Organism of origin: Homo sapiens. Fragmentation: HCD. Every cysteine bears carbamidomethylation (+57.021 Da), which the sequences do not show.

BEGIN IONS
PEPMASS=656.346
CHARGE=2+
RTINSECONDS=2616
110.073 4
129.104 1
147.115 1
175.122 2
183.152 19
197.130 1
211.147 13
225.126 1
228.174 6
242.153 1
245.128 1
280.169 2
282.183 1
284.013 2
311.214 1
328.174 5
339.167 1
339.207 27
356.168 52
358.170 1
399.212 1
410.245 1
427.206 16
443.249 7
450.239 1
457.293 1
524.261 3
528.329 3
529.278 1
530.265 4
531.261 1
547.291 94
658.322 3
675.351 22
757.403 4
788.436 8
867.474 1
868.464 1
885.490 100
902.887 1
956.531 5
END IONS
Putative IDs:
1. [Gln->pyro-Glu]-QIMAPLQPSTSR, near certain
Modified residues: cyclisation to pyroglutamate on the N-terminus
Calculated monoisotopic mass: 1310.6653 Da
Share of listed intensity explained: 93%
Bond coverage: 8 of 11
Source protein: Endosomal transmembrane epsin interactor 1 (ENTREP1, Q15884)
Neutral mass: 1310.677 Da
Order not shown by the fragments: Q1-I2, S9-S11
Interpreted peaks: y1 +R = 175.122; y4 +STS = 450.239; y5 +P = 547.291; y6 +Q = 675.351; y7 +L = 788.436; y8 +P = 885.490; y8++ = 443.249; y9 +A = 956.531; b2 +[Gln->pyro-Glu]-QI = 225.126; b3 +M = 356.168; b4 +A = 427.206; b5 +P = 524.261; y2-NH3 = 245.128; y5-H2O = 529.278; y5-NH3 = 530.265; y6-NH3 = 658.322; y8-H2O = 867.474; y8-NH3 = 868.464; a2 = 197.130; a3 = 328.174; a4 = 399.212; int(PL-CO) = 183.152; int(PL) = 211.147; int(LQ) = 242.153; int(APL) = 282.183; int(PLQ) = 339.207; int(APLQ) = 410.245